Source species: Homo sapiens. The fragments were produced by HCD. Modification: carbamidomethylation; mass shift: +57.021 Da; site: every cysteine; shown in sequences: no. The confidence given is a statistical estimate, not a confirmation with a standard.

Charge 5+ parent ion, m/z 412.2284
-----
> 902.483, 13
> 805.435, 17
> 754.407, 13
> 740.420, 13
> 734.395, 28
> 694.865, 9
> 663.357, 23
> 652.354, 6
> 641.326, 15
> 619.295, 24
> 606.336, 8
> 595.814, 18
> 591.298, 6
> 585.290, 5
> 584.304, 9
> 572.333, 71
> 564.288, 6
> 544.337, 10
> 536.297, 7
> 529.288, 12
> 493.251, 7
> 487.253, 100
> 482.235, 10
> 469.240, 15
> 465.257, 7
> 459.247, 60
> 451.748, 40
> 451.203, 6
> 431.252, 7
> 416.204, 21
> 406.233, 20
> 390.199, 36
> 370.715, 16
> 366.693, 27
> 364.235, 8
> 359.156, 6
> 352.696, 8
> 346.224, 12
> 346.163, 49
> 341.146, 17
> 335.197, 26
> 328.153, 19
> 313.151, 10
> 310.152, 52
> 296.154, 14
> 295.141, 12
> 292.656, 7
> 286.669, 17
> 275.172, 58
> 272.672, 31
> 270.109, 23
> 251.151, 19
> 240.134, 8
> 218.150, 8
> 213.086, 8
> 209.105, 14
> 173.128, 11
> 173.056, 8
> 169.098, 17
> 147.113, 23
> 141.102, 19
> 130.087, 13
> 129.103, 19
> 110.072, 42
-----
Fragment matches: y1 +K at 147.113, y2 +A at 218.150, y3 +G at 275.172, y4 +D at 390.199, y5 +P at 487.253, y6 +P at 584.304, y6^2 at 292.656, y7 +G at 641.326, y8 +L at 754.407, y15^2 at 694.865, b2 +AH at 209.105, b3 +H at 346.163, b4 +L at 459.247, b5 +L at 572.333, b5^2 at 286.669, b6^2 +P at 335.197, b7 +A at 740.420, b7^2 at 370.715, b8^2 +A at 406.233, b12^2 at 595.814, b13^2 +L at 652.354, y1-H2O at 129.103, y1-NH3 at 130.087, y5-H2O at 469.240, y16-H2O^2 at 734.395, b3-H2O at 328.153, a4 at 431.252, a5 at 544.337, internal-PA-CO at 141.102, internal-PA at 169.098, internal-DG at 173.056, internal-PD at 213.086, internal-PAA at 240.134, internal-HL at 251.151, internal-PDG at 270.109, internal-PDGA at 341.146, internal-HLL at 364.235, internal-PAAGGQ at 482.235, immonium H at 110.072
Candidates, best first: {"AHHLLPAAGGQHLLGPPDGAK": "very high, 99%"}
PTMs: none; Formula: C92H145N29O25; Calculated monoisotopic mass: 2056.0966 Da; Share of listed intensity explained: 69%; From protein: Transcription factor Sp6 (SP6, Q3SY56)